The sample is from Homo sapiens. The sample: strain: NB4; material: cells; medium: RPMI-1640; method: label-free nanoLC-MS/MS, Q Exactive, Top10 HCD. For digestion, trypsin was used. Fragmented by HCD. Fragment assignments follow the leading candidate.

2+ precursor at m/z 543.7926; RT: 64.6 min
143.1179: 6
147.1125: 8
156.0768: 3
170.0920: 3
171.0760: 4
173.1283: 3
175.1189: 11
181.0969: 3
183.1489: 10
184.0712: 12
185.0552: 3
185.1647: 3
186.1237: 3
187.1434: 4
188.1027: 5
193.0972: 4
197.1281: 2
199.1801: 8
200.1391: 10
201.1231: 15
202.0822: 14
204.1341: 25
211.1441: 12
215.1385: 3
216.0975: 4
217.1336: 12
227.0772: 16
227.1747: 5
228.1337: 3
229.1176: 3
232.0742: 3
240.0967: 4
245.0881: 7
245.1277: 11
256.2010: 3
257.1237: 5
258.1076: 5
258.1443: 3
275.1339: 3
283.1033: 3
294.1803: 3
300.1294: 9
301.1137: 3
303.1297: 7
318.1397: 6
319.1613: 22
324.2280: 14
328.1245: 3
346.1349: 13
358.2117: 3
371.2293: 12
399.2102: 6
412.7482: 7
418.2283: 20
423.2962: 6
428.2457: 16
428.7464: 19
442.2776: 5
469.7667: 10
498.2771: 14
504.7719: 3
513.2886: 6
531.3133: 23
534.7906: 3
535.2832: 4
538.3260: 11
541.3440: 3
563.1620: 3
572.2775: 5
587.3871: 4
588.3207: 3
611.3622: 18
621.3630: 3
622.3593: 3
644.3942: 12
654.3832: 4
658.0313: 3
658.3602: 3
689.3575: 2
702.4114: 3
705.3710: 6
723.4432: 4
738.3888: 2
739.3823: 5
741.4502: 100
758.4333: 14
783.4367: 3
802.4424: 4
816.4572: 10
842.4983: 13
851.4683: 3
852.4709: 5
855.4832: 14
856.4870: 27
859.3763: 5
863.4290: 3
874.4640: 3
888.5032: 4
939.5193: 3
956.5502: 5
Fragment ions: 147.1125 y_1; 186.1237 y_2-H2O; 204.1341 y_2; 227.0772 b_2-H2O; 245.0881 b_2; 318.1397 a_3; 319.1613 y_3; 324.2280 int. PIL; 328.1245 b_3-H2O; 346.1349 b_3; 371.2293 y_7(2+); 412.7482 y_8-H2O(2+); 418.2283 y_4; 423.2962 int. PILV; 469.7667 y_9-H2O(2+); 531.3133 y_5; 534.7906 prec-H2O(2+); 535.2832 prec-NH3(2+); 538.3260 int. PILVD; 644.3942 y_6; 723.4432 y_7-H2O; 741.4502 y_7; 842.4983 y_8; 939.5193 y_9-NH3
First choice: [Carbamyl]-SNTPILVDGK 0.99
Modifications: carbamylation on the N-terminus | Molecular formula: C46H79N13O17 | Calculated monoisotopic mass: 1085.5717 Da | Intensity explained: 42% | Cleavages seen: 8 of 9 | From protein: Glucose-6-phosphate isomerase (GPI, P06744) | Residues: 107-116 | Observed mass: 1085.571 Da | Order taken from the database: S1-N2